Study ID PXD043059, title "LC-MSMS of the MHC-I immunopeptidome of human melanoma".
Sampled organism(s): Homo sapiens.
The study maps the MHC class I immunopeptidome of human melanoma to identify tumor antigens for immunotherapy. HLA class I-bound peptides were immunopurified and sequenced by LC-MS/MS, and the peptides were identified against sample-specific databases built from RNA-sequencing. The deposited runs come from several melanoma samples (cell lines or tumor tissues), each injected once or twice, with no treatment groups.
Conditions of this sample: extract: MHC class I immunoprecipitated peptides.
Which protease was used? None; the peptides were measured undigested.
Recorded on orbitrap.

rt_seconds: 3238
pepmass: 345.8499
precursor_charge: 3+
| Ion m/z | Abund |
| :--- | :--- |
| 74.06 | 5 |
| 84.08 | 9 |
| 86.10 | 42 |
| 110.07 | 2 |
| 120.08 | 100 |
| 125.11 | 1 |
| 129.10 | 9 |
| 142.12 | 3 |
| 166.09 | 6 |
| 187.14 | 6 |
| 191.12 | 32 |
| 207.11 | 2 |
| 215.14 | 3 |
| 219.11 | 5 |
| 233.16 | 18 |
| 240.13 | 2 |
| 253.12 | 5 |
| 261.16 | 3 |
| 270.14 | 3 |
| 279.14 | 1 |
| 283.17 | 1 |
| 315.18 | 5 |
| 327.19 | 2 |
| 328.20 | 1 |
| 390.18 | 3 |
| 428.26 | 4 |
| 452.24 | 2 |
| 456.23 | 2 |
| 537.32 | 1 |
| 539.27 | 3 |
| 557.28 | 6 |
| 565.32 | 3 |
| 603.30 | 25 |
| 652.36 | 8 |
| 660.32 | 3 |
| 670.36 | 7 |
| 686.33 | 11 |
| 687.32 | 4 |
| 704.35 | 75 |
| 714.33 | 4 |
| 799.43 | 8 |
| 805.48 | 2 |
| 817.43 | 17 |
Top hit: AFLTGRHSF
ID confidence: almost certain
Close rivals: none
PTMs: none | Elemental formula: C48H70N14O12 | Theoretical neutral mass: 1034.5298 Da | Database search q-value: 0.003 | Protein: Arylsulfatase D (ARSD, P51689) | Position in protein: 95-103 | Organism: Homo sapiens | Order not fixed by the main ion series: A1-F2, G5-R6
Annotated peaks:
imm(T)	74.06
imm(L/I)	86.10
imm(H)	110.07
imm(F)	120.08
y1	166.09
int. LT-CO	187.14
a2	191.12
int. LT	215.14
b2	219.11
int. FL-CO	233.16
y2	253.12
int. FL	261.16
b6-NH3++	315.18
y3	390.18
int. LTGR	428.26
int. TGRH	452.24
y5	603.30
y6-H2O	686.33
y6-NH3	687.32
y6	704.35
y7-H2O	799.43
y7	817.43